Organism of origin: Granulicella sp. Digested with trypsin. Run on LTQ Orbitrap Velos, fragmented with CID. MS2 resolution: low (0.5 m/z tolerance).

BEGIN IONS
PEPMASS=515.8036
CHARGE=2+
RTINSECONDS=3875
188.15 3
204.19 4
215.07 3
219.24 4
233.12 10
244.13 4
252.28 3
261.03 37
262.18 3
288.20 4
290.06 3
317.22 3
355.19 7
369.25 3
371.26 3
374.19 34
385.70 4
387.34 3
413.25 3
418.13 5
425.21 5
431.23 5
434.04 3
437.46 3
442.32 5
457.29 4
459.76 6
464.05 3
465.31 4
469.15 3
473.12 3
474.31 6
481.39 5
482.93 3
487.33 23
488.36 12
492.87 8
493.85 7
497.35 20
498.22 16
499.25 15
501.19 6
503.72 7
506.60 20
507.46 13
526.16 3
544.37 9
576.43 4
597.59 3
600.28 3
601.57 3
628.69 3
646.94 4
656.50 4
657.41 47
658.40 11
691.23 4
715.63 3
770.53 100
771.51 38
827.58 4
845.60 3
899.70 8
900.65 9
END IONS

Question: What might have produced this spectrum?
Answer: MEIGLIGLGK, probability 99%

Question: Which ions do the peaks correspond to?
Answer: y2 204.19, a2 233.12, b2 261.03, y3 317.22, b3 or y4 374.19, b4-H2O 413.25, b4 431.23, y5 487.33, precursor-H2O(2+) 506.60, b5 544.37, y7 657.41, y7 iso1 658.40, y8 770.53, y8 iso1 771.51, b8 827.58, y9 899.70

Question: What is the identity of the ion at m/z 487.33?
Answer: m/z 487.33 is y5: the last 5 residues (IGLGK), charge 1+.

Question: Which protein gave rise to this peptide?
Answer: 6-phosphogluconate dehydrogenase (HDF16_003972, A0A7W7ZGL0, Granulicella aggregans), residues 1 to 10.

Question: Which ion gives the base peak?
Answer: You are looking at y8 at m/z 770.53, which corresponds to the last 8 residues (IGLIGLGK), charge 1+.